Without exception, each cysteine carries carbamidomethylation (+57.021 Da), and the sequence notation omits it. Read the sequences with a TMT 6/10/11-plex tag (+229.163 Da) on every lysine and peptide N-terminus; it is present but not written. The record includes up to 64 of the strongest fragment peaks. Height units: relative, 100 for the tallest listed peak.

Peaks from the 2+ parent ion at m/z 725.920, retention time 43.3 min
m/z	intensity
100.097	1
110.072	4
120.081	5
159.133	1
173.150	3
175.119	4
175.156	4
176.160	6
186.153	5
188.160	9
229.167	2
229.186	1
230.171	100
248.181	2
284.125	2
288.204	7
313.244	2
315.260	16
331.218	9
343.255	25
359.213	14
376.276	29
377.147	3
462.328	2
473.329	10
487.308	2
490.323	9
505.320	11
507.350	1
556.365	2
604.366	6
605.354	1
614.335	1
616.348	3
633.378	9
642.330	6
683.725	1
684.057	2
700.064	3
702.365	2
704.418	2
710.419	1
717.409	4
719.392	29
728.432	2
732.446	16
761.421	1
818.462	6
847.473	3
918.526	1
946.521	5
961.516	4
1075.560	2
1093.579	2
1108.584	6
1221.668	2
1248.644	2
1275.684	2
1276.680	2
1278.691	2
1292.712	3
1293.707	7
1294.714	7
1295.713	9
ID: LFNDVQEK - 99%
Mods: only the fixed ones
Chemical formula: C60[13C]8H109N13[15N]2O19
Monoisotopic mass: 1449.8233 Da
Bonds covered: 7 of 7
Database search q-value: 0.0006
Residues whose order the peaks leave open: none
Interpreted peaks: 376.28 (y1 +K) | 505.32 (y2 +E) | 633.38 (y3 +Q) | 732.45 (y4 +V) | 847.47 (y5 +D) | 961.52 (y6 +N) | 1108.58 (y7 +F) | 343.26 (b1 +L) | 490.32 (b2 +F) | 604.37 (b3 +N) | 719.39 (b4 +D) | 818.46 (b5 +V) | 946.52 (b6 +Q) | 1075.56 (b7 +E) | 487.31 (y2-H2O) | 616.35 (y3-NH3) | 702.37 (b4-NH3) | 315.26 (a1) | 462.33 (a2) | 918.53 (a6) | 717.41 (p-NH3++) | 377.15 (int FND) | 120.08 (immonium F) | 230.17 (intact tag)

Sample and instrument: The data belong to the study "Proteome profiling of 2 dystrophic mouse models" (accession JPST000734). Sample organism: Mus musculus. Sample conditions: strain: C57BL/6 background; material: tibialis anterior muscle; health: mixed: healthy and Duchenne muscular dystrophy models; time: 16 weeks of age; multiplexed genotypes: wild type, mdx, mdx52 (3 mice each); fraction: IEF fraction 45. Proteolytic enzyme: trypsin. These are HCD spectra acquired on Q Exactive.